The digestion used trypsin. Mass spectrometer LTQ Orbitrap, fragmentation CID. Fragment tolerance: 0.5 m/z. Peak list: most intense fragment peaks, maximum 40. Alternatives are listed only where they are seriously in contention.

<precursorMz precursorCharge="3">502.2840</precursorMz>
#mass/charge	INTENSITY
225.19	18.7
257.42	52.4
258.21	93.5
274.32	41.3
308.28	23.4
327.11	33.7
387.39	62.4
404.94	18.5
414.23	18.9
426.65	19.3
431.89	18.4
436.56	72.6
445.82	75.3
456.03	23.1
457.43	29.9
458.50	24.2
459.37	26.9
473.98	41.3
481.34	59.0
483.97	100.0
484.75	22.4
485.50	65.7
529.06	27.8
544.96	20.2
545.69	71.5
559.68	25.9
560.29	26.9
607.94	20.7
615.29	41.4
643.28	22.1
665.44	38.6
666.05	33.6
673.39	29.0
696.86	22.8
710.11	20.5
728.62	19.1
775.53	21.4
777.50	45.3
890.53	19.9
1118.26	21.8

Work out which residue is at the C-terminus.
R, that is, arginine.

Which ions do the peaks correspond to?
y2 +VR = 274.32; y3 +I = 387.39; y5 +DL = 615.29; y5^2 = 308.28; y6 +L = 728.62; b4 = 414.23; b7 +DTF = 777.50; b8 +L = 890.53; b8^2 = 445.82; b10^2 +DL = 560.29; b12^2 +IV = 666.05; a3 = 257.42

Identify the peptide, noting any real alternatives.
  VKGEDTFLDLIVR (confident, 99%)

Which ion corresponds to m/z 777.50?
m/z 777.50: b7, the first 7 residues (VKGEDTF), charge 1+.

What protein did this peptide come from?
UTP--glucose-1-phosphate uridylyltransferase (Amuc_1741, B2UMK3), residues 95 to 107.

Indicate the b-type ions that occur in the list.
b4, b7, b8, b10 and b12.